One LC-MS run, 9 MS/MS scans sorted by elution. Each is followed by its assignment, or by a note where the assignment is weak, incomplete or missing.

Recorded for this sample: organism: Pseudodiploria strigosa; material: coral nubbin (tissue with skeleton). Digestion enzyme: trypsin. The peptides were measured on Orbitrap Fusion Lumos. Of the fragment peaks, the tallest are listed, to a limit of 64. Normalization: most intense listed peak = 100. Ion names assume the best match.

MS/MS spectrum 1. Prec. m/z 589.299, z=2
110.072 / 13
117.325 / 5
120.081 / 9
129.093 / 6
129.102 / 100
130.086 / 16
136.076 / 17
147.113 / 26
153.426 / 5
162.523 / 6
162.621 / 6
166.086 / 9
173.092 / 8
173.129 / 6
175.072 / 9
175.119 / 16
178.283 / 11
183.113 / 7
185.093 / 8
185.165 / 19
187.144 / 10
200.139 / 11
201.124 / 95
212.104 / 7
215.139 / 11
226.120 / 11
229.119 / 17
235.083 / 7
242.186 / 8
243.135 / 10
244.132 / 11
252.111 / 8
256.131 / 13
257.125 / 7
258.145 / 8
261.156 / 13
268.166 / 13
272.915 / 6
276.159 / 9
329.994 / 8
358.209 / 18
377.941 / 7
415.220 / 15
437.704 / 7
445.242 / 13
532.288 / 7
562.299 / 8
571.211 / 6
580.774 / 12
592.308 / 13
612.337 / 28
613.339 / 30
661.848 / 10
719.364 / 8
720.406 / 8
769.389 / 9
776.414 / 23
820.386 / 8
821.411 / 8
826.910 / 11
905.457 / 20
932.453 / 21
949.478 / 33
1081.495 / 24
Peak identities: immonium F 120.08, y1-H2O 129.10, y1-NH3 130.09, y1 147.11, a2 201.12, b2 229.12, y2-NH3 244.13, y2 261.16, y3 358.21, y4 445.24, y5 592.31, y6 720.41, b7 820.39, y8-NH3 932.45, y8 949.48
Best hit: DINDKFSPNK (almost certain)
Explained intensity: 43%

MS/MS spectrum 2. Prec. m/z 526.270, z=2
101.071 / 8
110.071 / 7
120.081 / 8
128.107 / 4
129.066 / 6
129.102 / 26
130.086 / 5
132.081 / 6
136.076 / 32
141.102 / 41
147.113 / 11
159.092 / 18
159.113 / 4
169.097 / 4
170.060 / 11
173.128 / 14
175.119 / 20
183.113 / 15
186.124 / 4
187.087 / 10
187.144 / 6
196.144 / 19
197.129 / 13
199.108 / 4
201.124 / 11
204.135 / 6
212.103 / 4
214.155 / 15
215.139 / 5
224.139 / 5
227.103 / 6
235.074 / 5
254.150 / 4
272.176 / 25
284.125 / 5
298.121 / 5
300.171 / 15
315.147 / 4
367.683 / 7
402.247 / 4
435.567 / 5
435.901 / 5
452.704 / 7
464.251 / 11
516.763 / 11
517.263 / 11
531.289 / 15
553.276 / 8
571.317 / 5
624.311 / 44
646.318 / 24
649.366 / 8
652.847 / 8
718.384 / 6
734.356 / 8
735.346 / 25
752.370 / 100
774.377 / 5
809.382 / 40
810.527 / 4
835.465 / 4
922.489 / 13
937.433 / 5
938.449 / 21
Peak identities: immonium Q 101.07, immonium Y 136.08, immonium W 159.09, y1 175.12, a2 272.18, b2 300.17, internal WQ 315.15, y6-H2O++ 367.68, p-H2O++ 517.26, y4 553.28, y5 624.31, y6-H2O 734.36, y6-NH3 735.35, y6 752.37, y7 938.45
Best hit: IWQANTYR (highly likely)
Explained intensity: 43%

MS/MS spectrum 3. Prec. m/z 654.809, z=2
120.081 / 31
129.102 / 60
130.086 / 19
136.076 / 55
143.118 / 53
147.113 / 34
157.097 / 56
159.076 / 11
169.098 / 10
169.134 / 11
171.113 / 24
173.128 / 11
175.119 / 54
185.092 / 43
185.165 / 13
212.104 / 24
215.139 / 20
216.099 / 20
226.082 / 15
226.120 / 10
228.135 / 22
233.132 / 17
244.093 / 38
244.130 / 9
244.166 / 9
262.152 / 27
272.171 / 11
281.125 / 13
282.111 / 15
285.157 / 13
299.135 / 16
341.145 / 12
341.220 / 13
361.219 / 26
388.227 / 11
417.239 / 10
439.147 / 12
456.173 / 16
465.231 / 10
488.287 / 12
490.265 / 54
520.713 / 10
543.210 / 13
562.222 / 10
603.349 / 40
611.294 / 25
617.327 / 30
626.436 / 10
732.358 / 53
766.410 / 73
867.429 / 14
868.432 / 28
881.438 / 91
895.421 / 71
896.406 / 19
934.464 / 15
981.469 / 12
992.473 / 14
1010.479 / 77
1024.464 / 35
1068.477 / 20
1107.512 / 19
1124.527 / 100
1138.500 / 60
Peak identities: immonium Y 136.08, a2 143.12, b2 171.11, y1 175.12, b3 285.16, y4 488.29, y5 617.33, y6 732.36, y7 895.42, y8 1024.46, y9 1138.50
Best hit: AVNEYDEALER (almost certain)
Explained intensity: 26%

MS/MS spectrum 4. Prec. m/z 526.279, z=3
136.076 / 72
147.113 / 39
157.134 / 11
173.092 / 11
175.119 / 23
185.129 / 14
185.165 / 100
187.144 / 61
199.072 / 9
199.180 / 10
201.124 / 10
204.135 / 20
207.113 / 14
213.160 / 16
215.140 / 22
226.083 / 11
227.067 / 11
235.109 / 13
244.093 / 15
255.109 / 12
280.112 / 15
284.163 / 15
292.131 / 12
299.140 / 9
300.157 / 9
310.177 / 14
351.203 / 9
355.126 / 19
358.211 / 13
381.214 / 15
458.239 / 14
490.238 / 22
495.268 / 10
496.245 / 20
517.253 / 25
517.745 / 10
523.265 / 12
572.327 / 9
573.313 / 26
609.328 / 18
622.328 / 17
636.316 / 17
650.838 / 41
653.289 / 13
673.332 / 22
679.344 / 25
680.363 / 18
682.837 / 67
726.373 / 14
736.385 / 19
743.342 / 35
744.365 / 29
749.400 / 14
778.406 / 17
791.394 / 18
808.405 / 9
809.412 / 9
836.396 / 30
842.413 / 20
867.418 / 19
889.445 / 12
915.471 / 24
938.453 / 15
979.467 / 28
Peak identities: y1 147.11, a2 185.17, y2 204.14, b2 213.16, internal SFG 292.13, y3 351.20, y9-CH4SO++ 458.24, y9++ 490.24, y14-CH4SO++ 650.84, y7-CH4SO 679.34, y14++ 682.84, y7 743.34, y8-CH4SO 778.41, y8 842.41, y9-CH4SO 915.47, y9 979.47
Best hit: VIGASGIHVGTM[Oxidation]SFGK (highly likely)
Explained intensity: 37%

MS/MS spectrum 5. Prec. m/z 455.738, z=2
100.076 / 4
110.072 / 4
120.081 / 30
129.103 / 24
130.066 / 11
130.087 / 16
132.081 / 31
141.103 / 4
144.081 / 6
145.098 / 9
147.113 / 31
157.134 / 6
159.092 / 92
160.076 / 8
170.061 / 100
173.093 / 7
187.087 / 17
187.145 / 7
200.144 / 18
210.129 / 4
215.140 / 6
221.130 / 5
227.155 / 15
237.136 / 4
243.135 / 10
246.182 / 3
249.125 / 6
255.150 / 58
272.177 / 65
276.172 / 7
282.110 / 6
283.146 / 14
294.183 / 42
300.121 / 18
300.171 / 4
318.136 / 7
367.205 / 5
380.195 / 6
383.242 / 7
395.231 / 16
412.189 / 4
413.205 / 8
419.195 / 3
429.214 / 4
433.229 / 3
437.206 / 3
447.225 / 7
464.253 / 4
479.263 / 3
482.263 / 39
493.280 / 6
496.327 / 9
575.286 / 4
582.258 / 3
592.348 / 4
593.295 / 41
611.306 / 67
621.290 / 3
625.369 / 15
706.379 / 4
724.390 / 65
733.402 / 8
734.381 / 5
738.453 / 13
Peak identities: no assignments
Best hit: unassigned

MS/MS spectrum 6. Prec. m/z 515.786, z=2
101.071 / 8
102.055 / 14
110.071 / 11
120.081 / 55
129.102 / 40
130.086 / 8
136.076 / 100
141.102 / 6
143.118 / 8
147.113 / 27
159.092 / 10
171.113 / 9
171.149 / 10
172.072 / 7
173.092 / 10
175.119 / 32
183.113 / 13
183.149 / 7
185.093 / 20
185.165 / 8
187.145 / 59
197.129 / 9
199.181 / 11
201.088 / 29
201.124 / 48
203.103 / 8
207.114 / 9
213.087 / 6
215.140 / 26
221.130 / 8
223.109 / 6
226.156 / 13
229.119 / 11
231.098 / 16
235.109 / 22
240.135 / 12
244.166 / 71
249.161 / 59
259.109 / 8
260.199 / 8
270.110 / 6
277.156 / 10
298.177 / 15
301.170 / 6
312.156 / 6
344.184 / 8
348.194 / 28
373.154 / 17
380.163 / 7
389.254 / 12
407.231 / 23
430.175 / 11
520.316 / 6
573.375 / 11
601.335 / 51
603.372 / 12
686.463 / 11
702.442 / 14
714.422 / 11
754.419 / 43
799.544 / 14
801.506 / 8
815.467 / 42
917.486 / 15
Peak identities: immonium F 120.08, y1-H2O 129.10, y1-NH3 130.09, immonium Y 136.08, y1 147.11, y2-H2O 226.16, y2 244.17, a2 249.16, b2 277.16, internal SFL 348.19, y3 407.23, y4 520.32, y6 754.42, y7 917.49
Best hit: LYSFLYPK (highly likely)
Explained intensity: 41%

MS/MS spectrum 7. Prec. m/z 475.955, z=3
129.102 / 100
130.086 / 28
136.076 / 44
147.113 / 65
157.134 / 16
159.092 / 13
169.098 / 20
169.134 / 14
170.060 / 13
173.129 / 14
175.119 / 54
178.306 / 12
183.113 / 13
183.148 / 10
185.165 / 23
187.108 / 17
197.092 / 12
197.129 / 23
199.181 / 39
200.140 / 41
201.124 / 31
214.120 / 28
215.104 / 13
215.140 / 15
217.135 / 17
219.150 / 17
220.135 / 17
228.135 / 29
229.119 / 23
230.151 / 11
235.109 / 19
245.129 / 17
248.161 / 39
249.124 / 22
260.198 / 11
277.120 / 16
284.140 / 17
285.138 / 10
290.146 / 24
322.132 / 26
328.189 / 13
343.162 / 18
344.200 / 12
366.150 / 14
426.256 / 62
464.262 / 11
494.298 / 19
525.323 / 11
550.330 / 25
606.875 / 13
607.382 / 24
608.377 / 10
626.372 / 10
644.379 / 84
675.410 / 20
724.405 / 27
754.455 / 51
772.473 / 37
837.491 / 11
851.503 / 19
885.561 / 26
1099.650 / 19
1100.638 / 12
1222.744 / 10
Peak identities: y1-H2O 129.10, y1-NH3 130.09, y1 147.11, immonium W 159.09, b2-NH3 197.09, b2 214.12, y2-H2O 230.15, y2 248.16, internal LDV 328.19, internal NLD 343.16, internal IKPW 525.32, y9++ 550.33, y10++ 606.88, y5-H2O 626.37, y5 644.38, y6-H2O 754.46, y6 772.47, y7 885.56, y9 1099.65
Best hit: VNLDVIKPWITK (almost certain)
Explained intensity: 39%

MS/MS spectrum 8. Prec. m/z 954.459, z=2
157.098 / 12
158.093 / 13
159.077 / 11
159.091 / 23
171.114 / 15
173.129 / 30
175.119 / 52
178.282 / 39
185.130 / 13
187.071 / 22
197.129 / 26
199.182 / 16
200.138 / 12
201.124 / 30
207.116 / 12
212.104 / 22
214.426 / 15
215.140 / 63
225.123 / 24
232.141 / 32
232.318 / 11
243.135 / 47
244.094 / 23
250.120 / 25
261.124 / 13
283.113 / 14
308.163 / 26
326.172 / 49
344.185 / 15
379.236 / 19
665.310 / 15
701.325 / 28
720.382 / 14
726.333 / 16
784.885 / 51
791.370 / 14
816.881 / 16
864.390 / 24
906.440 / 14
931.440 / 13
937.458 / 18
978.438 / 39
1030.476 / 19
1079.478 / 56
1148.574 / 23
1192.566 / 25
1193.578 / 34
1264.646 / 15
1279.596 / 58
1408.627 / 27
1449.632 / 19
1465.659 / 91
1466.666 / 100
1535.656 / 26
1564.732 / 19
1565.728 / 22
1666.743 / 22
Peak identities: no assignments
Best hit: none found

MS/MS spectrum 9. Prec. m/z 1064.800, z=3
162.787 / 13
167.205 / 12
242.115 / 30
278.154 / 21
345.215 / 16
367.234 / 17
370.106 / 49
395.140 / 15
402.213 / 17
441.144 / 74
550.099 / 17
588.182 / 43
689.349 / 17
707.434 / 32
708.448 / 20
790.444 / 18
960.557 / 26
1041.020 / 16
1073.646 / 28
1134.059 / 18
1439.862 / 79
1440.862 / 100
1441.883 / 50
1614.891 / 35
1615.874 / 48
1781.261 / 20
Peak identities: no assignments
Best hit: none found